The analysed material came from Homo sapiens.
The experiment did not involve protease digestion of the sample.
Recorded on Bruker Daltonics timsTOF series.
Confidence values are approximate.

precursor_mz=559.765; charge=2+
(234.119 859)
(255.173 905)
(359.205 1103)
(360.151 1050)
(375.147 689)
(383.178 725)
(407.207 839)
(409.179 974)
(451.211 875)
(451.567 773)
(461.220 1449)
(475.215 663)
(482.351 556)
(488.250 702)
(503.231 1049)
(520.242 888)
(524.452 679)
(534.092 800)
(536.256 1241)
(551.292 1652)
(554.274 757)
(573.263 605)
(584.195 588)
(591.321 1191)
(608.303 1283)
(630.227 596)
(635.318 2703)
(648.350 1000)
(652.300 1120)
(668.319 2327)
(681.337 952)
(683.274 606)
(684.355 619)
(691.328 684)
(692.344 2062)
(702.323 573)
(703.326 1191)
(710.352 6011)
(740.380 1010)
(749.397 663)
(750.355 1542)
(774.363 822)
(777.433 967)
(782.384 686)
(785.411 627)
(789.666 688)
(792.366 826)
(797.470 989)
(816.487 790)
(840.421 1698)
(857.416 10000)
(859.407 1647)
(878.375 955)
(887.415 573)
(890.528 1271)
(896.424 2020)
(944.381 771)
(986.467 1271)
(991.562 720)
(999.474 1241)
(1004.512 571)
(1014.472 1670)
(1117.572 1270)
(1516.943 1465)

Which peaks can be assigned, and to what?
234.119 = a2 | 359.205 = int. KMV | 360.151 = int. MVE | 407.207 = int. FKM | 409.179 = b3 | 451.211 = y4 | 488.250 = int. KMVE | 520.242 = b4-17 | 554.274 = int. FFKM | 668.319 = b5 | 692.344 = y6-18 | 710.352 = y6 | 750.355 = b6-17 | 857.416 = y7 | 896.424 = b7 | 986.467 = y8-18 | 1004.512 = y8

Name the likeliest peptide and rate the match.
- NFFKMVEGF	firm, 99%

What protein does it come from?
Glutamate dehydrogenase 2, mitochondrial (GLUD2, P49448), residues 65 to 73 (other genes whose proteins hold it: 1).

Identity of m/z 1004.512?
That's y8 at m/z 1004.512, in other words the last 8 residues (FFKMVEGF), charge 1+.